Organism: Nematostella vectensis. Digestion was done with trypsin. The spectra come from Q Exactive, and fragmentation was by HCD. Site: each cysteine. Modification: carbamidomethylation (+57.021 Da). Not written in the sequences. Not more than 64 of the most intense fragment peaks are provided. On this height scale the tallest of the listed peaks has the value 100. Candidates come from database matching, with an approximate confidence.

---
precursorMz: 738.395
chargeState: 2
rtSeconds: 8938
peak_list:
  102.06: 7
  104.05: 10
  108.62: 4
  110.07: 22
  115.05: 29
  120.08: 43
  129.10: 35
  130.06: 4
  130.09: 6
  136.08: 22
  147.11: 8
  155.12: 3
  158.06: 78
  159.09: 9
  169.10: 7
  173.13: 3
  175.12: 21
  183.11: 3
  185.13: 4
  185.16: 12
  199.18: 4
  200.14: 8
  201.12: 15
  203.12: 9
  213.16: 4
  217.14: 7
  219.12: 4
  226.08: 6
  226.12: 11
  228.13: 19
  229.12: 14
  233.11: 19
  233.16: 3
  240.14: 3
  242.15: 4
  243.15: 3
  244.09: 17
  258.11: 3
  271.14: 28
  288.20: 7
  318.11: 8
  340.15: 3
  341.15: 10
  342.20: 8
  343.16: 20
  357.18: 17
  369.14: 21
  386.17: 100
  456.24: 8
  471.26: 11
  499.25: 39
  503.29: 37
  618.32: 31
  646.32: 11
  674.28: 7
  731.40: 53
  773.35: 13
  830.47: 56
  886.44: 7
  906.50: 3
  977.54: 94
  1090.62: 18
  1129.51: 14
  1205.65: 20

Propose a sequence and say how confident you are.
[Carbamyl]-NLDIFVLDNTLR
Confidence in the match: 90%

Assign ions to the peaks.
immonium F = 120.08 | a1 = 130.06 | b1 = 158.06 | y1 = 175.12 | int VL-CO = 185.16 | int LD-CO = 201.12 | int VL = 213.16 | int LD = 229.12 | a2 = 243.15 | b2 = 271.14 | y2 = 288.20 | int LDI = 342.20 | int LDN = 343.16 | b3-NH3 = 369.14 | b3 = 386.17 | a4 = 471.26 | b4 = 499.25 | y4 = 503.29 | y5 = 618.32 | b5 = 646.32 | y6 = 731.40 | y7 = 830.47 | y8 = 977.54 | y9 = 1090.62 | y10 = 1205.65

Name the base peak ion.
That's b3 at m/z 386.17, in other words the first 3 residues (NLD), charge 1+.

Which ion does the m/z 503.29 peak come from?
m/z 503.29, ion y4, the last 4 residues (NTLR), charge 1+.